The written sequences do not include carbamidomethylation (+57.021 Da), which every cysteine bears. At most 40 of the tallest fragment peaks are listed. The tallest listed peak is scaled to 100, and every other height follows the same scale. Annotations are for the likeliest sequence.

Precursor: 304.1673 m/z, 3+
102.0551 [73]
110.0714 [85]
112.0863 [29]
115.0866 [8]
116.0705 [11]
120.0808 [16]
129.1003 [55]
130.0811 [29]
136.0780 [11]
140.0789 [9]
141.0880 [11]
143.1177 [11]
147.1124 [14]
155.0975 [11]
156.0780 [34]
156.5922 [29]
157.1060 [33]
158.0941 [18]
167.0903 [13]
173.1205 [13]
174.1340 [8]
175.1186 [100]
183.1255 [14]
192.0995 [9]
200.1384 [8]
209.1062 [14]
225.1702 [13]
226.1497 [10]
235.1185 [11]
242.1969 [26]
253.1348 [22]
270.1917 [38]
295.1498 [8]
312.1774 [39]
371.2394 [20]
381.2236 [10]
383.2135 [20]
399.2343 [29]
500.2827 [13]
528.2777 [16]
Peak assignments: 175.1186 = y1 | 312.1774 = y2 | 156.5922 = y2++ | 383.2135 = y3 | 270.1917 = b2 | 399.2343 = b3 | 528.2777 = b4 | 158.0941 = y1-NH3 | 295.1498 = y2-NH3 | 381.2236 = b3-H2O | 242.1969 = a2 | 371.2394 = a3 | 500.2827 = a4 | 102.0551 = imm(E) | 110.0714 = imm(H) | 112.0863 = imm(R-NH3)
Best match: RLEEAHR - confident, 98%
Modifications: none
Molecular formula: C37H63N15O12
Theoretical neutral mass: 909.4781 Da
Error: +2.2 ppm
Intensity explained: 59%
Source protein: Spectrin beta chain, non-erythrocytic 1 (SPTBN1, Q01082)
Protein positions: 1587-1593

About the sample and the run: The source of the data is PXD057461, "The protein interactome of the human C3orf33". The sample derives from Homo sapiens. Sample conditions: strain: U2OS; material: cells; genotype: stable expression of 3xFlag-tagged C3orf33; treatment: anti-Flag affinity purification; medium: DMEM high glucose with 10% FBS; extract: anti-Flag bead eluate (3xFlag peptide competition). Peptides were generated by digestion with trypsin. MS used: Q Exactive.